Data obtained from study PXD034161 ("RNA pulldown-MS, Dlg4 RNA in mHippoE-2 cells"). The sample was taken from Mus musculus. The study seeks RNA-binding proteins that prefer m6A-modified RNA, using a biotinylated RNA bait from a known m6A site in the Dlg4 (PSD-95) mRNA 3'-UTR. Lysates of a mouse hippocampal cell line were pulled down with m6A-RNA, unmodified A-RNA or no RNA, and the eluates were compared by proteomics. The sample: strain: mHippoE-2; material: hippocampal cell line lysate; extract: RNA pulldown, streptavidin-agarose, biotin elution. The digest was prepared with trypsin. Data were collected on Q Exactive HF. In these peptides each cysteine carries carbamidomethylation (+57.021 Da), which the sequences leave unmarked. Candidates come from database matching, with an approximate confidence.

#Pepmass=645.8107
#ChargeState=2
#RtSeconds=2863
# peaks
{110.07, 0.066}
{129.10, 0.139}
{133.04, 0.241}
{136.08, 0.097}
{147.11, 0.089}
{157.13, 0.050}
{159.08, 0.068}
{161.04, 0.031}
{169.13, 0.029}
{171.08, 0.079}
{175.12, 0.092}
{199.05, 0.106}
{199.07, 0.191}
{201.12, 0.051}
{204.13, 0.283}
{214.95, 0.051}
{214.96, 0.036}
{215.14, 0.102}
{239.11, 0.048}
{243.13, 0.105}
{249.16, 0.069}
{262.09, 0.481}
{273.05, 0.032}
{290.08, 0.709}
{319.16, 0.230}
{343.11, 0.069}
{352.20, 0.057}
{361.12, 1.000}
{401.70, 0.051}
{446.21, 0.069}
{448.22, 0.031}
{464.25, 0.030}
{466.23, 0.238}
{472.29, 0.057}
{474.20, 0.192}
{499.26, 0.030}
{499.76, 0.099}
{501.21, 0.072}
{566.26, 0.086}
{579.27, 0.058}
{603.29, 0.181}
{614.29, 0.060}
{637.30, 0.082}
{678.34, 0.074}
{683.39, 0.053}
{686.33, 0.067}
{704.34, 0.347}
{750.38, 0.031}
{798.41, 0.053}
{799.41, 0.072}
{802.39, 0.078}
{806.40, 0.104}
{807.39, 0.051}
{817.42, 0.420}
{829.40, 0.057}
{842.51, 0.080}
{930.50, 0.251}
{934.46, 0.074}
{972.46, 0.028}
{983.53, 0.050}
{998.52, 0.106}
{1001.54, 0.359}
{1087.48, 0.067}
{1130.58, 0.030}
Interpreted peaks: 147.11 is y1 +K, 204.13 is y2 +G, 319.16 is y3 +N[Deamidated], 466.23 is y4 +F, 603.29 is y5 +H, 704.34 is y6 +T, 817.42 is y7 +I, 930.50 is y8 +I, 1001.54 is y9 +A, 1130.58 is y10 +E, 290.08 is b2 +CE, 361.12 is b3 +A, 474.20 is b4 +I, 972.46 is b8, 1087.48 is b9 +N[Deamidated], 129.10 is y1-H2O, 448.22 is y4-H2O, 686.33 is y6-H2O, 799.41 is y7-H2O, 983.53 is y9-H2O, 343.11 is b3-H2O, 133.04 is a1, 262.09 is a2, 446.21 is a4, 637.30 is precursor-NH3^2, 215.14 is int. IT, 239.11 is int. TH, 352.20 is int. ITH, 499.26 is int. ITHF, 501.21 is int. THFN[Deamidated], 110.07 is immonium H
Best match: CEAIITHFN[Deamidated]GK
Reliability: confident
Alternatives: none
Modified residues: deamidation on N9 | Formula: C56H87N15O18S | Precursor error: -0.4 ppm | Explained intensity: 73% | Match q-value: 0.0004 | Protein match: RNA-binding motif, single-stranded-interacting protein 2 (Rbms2, Q8VC70) | Residues: 190-200 | Order not shown by the fragments: none